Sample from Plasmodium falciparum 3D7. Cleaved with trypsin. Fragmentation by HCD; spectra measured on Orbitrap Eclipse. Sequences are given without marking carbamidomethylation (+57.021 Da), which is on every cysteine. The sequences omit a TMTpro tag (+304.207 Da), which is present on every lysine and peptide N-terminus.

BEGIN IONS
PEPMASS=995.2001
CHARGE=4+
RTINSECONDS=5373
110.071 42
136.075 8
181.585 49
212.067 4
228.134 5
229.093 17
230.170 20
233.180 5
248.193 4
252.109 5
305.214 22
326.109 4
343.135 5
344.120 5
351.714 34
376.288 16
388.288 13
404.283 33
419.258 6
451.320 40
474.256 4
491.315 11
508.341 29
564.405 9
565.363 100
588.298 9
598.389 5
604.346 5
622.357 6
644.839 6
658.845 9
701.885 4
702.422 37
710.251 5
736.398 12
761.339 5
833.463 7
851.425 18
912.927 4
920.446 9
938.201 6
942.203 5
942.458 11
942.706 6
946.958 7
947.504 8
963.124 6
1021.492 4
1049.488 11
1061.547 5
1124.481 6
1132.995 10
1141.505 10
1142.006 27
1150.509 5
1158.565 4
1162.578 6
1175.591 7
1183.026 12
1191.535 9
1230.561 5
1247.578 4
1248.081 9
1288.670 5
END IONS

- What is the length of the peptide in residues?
  The peptide has 29 residues.

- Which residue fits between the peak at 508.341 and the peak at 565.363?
  Measured gap 57.022 versus residue mass 57.021: a match to glycine (G).

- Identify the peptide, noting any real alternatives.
  #1 VSMNDS[Phospho]ELS[Phospho]LNNHDNNNDVIINNNMHGGK [0.99]

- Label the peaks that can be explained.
  - y1, 451.320
- y2, 508.341
- y3, 565.363
- y4, 702.422
- y4^2, 351.714
- y5, 833.463
- y6, 947.504
- y6^2, 474.256
- y7, 1061.547
- y8, 1175.591
- y8^2, 588.298
- y9, 1288.670
- y9^2, 644.839
- b1, 404.283
- b2, 491.315
- b3, 622.357
- b4, 736.398
- b5, 851.425
- y8-NH3, 1158.565
- b3-H2O, 604.346
- b6-H3PO4, 920.446
- b7-H3PO4, 1049.488
- a1, 376.288
- internal-LN, 228.134
- internal-NN, 229.093
- internal-NH, 252.109
- internal-NNN, 343.135
- internal-DNN, 344.120
- imm(H), 110.071
- cleaved tag, 305.214

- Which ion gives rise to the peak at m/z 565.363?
  m/z 565.363 is identified as y3, representing the last 3 residues (GGK), charge 1+.

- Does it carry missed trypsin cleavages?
  Count: 0.

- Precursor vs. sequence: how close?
  Theoretical m/z = 995.2006, thus error = -0.5 ppm.